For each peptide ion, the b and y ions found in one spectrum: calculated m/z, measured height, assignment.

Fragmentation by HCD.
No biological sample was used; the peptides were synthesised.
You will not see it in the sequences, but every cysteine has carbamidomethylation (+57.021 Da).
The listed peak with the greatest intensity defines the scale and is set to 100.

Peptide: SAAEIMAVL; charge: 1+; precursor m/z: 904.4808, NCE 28
(159.076 4%) = b2
(230.114 17%) = b3
(231.170 9%) = y2
(302.207 2%) = y3
(359.156 100%) = b4
(433.248 5%) = y4
(472.240 66%) = b5
(546.332 3%) = y5
(603.281 56%) = b6
(674.318 100%) = b7
(773.386 31%) = b8

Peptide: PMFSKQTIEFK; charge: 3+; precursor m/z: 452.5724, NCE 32
(147.113 45%) = y1
(229.101 51%) = b2
(268.658 1%) = y4^2
(294.181 100%) = y2
(296.152 2%) = b5^2
(360.181 4%) = b6^2
(376.169 16%) = b3
(410.705 3%) = b7^2
(423.224 28%) = y3
(447.258 11%) = y7^2
(463.201 11%) = b4
(490.774 17%) = y8^2
(531.768 1%) = b9^2
(536.308 19%) = y4
(564.308 28%) = y9^2
(591.296 9%) = b5
(629.829 19%) = y10^2
(637.356 41%) = y5
(719.354 3%) = b6
(765.414 22%) = y6
(820.402 2%) = b7
(893.509 8%) = y7
(980.541 18%) = y8
(1127.609 4%) = y9

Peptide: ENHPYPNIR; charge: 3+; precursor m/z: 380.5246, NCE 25
(175.119 18%) = y1
(250.153 40%) = y4^2
(288.203 25%) = y2
(380.211 61%) = y6^2
(381.152 16%) = b3
(402.246 58%) = y3
(448.741 2%) = y7^2
(478.204 2%) = b4
(499.299 100%) = y4
(505.762 6%) = y8^2
(641.268 6%) = b5
(662.362 5%) = y5
(759.415 7%) = y6

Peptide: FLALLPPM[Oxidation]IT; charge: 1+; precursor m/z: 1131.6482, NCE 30
(261.160 5%) = b2
(332.197 12%) = b3
(380.185 2%) = y3
(445.281 9%) = b4
(477.238 9%) = y4
(574.291 100%) = y5
(687.375 3%) = y6

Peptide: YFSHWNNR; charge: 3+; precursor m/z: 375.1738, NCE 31
(175.119 13%) = y1
(289.162 7%) = y2
(363.675 49%) = y5^2
(403.205 30%) = y3
(407.191 18%) = y6^2
(480.725 4%) = y7^2
(589.284 100%) = y4
(726.343 11%) = y5
(813.375 6%) = y6

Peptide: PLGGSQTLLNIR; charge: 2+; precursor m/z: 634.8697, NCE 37
(175.119 10%) = y1
(211.144 13%) = b2
(268.166 6%) = b3
(288.203 4%) = y2
(325.187 3%) = b4
(402.246 7%) = y3
(412.219 2%) = b5
(515.330 11%) = y4
(628.414 10%) = y5
(729.462 18%) = y6
(857.520 10%) = y7
(944.552 10%) = y8
(1001.574 14%) = y9
(1058.595 100%) = y10
(1171.679 32%) = y11

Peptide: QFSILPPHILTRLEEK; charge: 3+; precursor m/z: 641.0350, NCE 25
(147.113 2%) = y1
(276.134 5%) = b2
(363.166 1%) = b3
(569.833 3%) = y9^2
(589.334 1%) = b5
(618.359 4%) = y10^2
(666.885 100%) = y11^2
(723.427 40%) = y12^2
(779.969 8%) = y13^2
(823.485 41%) = y14^2
(888.515 3%) = y7
(897.020 4%) = y15^2